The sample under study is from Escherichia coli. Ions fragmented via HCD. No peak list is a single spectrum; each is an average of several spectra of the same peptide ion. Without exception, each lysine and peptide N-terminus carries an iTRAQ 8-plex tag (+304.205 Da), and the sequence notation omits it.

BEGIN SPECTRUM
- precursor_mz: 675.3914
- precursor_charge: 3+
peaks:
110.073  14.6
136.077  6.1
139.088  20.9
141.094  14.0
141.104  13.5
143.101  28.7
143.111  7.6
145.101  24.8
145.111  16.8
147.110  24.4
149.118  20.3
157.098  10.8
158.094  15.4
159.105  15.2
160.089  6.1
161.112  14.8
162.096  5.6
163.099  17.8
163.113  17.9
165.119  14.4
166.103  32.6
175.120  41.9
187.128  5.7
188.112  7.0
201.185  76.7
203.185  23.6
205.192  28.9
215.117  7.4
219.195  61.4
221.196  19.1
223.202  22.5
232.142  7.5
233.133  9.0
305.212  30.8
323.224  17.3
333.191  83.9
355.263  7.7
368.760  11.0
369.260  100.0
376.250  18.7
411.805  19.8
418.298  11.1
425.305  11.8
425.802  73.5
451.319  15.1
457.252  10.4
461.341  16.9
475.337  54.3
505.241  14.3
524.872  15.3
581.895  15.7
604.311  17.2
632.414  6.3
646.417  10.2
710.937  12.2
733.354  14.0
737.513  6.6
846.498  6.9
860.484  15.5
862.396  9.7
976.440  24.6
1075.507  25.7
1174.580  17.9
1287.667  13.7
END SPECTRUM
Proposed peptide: KIVVNEEVGDTGR 99%
Modified residues: only the fixed ones
Formula: C73[13C]14H150N24[15N]2O28
Calculated monoisotopic mass: 2023.1523 Da
Bond coverage: 11 of 12
From protein: Formate dehydrogenase, cytochrome b556(fdo) subunit (fdoI, P0AEL0)
Stretches of unproven order: G9-D10
Peak annotations: 175.120: y1, 232.142: y2, 333.191: y3, 505.241: y5, 604.311: y6, 733.354: y7, 862.396: y8, 976.440: y9, 1075.507: y10, 1174.580: y11, 1287.667: y12, 737.513: b1, 369.260: b1^2+, 425.802: b2^2+, 475.337: b3^2+, 524.872: b4^2+, 581.895: b5^2+, 646.417: b6^2+, 710.937: b7^2+, 846.498: b10^2+, 158.094: y1-NH3, 215.117: y2-NH3, 157.098: internal-VG, 305.212: tag ion